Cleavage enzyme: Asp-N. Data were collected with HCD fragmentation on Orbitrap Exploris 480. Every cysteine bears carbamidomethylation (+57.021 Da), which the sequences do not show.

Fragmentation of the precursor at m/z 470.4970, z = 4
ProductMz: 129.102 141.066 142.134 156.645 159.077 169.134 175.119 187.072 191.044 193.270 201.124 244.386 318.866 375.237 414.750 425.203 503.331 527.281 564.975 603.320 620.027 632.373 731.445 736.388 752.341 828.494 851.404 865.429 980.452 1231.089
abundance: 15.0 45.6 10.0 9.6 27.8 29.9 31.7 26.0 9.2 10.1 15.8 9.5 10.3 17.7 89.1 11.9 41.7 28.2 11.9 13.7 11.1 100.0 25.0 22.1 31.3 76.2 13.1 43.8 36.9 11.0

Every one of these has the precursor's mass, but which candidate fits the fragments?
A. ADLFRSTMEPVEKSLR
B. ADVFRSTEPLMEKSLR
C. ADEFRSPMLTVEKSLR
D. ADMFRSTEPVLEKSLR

ADLFRSTMEPVEKSLR, candidate A.

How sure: 0.99
Interpreted peaks:
mz,ion
632.373,y5
414.750,y7++
828.494,y7
503.331,y4
175.119,y1
527.281,y13+++
159.077,a2
187.072,b2
731.445,y6
375.237,y3
201.124,internal SL
603.320,b5
564.975,y14+++